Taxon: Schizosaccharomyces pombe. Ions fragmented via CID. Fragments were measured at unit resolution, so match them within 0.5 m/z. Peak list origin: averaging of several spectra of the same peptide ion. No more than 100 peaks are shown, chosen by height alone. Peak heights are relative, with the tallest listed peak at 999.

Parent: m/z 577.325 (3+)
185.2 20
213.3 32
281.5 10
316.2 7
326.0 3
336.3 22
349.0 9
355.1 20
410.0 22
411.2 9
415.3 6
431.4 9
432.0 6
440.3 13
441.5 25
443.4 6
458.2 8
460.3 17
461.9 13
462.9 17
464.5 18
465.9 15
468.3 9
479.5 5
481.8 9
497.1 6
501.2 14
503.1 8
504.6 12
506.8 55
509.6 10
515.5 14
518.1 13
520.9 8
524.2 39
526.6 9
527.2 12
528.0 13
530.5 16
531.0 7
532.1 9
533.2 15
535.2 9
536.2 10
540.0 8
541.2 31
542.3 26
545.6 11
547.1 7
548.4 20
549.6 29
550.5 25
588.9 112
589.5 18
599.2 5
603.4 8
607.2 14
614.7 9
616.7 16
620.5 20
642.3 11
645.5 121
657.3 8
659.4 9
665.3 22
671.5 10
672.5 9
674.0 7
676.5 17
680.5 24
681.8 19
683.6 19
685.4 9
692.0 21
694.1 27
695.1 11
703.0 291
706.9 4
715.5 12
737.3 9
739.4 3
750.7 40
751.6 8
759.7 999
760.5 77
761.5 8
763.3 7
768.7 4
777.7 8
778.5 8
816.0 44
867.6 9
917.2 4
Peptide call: VLLDIEQTFTARPAR [0.99]
Molecular formula: C77H128N22O23 | Calculated mass: 1728.9523 Da | Share of listed intensity explained: 63% | Backbone bonds with an ion: 8 of 14 | From protein: Ribosome-associated protein oga1 (oga1, O42914) | Species: Schizosaccharomyces pombe
Fragment matches:
- y6^2, 336.3
- y7^2, 410.0
- y9^2, 524.2
- y10^2, 588.9
- y11^2, 645.5
- y12^2, 703.0
- y13^2, 759.7
- y13^3, 506.8
- y14^2, 816.0
- b2, 213.3
- b4, 441.5
- b6-18, 665.3
- a2, 185.2